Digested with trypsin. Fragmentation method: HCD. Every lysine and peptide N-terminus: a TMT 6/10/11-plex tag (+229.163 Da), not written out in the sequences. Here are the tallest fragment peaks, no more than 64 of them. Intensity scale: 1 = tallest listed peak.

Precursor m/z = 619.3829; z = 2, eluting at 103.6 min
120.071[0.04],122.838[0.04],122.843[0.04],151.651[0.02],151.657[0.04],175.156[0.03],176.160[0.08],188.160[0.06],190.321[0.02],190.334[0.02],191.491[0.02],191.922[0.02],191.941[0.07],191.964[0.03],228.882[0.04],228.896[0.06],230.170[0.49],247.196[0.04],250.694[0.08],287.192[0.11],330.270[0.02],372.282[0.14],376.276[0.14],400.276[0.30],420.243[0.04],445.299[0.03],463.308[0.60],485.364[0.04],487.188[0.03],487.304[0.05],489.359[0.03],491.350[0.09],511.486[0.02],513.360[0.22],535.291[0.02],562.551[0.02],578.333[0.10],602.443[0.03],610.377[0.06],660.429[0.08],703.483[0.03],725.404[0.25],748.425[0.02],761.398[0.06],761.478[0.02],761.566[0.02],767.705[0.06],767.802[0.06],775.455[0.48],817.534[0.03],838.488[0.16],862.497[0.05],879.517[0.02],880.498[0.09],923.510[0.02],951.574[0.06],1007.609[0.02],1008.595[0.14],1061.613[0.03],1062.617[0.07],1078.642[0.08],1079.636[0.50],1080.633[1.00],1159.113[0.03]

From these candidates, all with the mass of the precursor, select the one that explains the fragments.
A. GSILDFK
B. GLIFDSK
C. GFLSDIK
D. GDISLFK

Option B. In terms of matched b and y ions, the counts are 5 for A, 11 for B, 5 for C and 4 for D.

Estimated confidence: 99%
Peaks accounted for: 230.170 cleaved tag | 287.192 b1 | 372.282 a2 | 376.276 y1 | 400.276 b2 | 445.299 y2-H2O | 463.308 y2 | 485.364 a3 | 513.360 b3 | 578.333 y3 | 610.377 precursor-H2O 2+ | 660.429 b4 | 725.404 y4 | 775.455 b5 | 838.488 y5 | 951.574 y6